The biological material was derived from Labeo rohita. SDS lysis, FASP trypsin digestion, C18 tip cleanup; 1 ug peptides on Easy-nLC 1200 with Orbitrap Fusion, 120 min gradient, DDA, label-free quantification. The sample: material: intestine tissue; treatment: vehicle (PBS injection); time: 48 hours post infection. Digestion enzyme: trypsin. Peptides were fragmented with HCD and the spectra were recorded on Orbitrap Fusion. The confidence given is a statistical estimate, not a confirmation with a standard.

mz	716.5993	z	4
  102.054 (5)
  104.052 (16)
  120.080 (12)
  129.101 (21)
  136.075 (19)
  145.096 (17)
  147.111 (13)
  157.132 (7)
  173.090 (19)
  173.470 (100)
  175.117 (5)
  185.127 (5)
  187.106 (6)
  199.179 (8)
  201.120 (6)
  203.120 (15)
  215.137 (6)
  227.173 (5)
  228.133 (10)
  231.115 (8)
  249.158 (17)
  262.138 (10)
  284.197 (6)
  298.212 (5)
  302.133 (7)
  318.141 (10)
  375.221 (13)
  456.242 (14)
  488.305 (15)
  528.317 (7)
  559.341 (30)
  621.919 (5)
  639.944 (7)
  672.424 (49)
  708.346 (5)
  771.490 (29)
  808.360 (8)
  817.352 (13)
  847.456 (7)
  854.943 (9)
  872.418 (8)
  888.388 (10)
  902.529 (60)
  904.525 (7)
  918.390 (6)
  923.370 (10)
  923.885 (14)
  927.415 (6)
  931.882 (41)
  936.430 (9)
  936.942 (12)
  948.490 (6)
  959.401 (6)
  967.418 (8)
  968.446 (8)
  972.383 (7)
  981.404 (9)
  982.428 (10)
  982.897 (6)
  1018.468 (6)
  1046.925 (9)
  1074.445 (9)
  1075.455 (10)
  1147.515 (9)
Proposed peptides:
1. TAEEKEEAGEGDKGEMNGVMVLALLDK (near certain, 99%)
Calculated monoisotopic mass: 2862.3627 Da; Error: +1.9 ppm; Bond coverage: 14 of 26
Marked peaks:
147.111  y1
262.138  y2
375.221  y3
488.305  y4
559.341  y5
672.424  y6
771.490  y7
902.529  y8
173.090  b2
302.133  b3
817.352  b7
888.388  b8
1074.445  b10
931.882  b18++
981.404  b19++
1046.925  b20++
129.101  y1-H2O
923.370  b18-NH3++
145.096  a2
157.132  int LA-CO
185.127  int LA
199.179  int LL-CO
203.120  int VM-CO
227.173  int LL
231.115  int VM
284.197  int VLA
298.212  int LAL
102.054  immonium E
104.052  immonium M
1075.455  b10 13C